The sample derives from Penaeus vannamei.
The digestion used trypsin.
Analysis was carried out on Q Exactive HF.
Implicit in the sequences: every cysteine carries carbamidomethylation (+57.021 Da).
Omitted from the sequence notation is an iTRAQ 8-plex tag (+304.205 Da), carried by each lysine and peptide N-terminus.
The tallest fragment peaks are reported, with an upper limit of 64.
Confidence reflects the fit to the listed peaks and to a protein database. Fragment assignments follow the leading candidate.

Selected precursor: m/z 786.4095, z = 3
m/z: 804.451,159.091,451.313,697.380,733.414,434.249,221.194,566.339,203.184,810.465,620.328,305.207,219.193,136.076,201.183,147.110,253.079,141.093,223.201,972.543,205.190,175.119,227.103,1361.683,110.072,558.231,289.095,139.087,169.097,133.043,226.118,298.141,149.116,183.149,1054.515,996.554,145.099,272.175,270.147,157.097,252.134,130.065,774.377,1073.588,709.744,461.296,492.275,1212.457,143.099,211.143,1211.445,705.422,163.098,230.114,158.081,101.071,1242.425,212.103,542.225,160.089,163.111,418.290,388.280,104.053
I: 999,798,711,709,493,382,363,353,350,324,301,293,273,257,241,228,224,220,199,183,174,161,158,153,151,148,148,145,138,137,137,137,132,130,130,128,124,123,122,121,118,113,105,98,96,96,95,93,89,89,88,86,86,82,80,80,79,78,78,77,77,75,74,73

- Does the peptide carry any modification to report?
  No modifications to list.

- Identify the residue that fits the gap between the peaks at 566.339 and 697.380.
  The separation is 131.041, consistent with methionine (M) at residue mass 131.040.

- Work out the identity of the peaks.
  {"y1 +K": 451.313, "y2 +D": 566.339, "y3 +M": 697.380, "y4 +I": 810.465, "y5 +W": 996.554, "b1 +E": 434.249, "b2 +W": 620.328, "b3 +I": 733.414, "b4 +A": 804.451, "b6 +PA": 972.543, "b7 +T": 1073.588, "b9 +CQ": 1361.683, "a3": 705.422, "AP internal": 169.097, "CQ internal": 289.095, "PATCQ internal": 558.231, "imm(Q)": 101.071, "imm(M)": 104.053, "imm(C(cam))": 133.043, "imm(W)": 159.091}

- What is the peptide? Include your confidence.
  {"EWIAPATCQWIMDK": "99%"}

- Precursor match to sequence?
  Computed m/z 786.4129, giving -4.3 ppm error.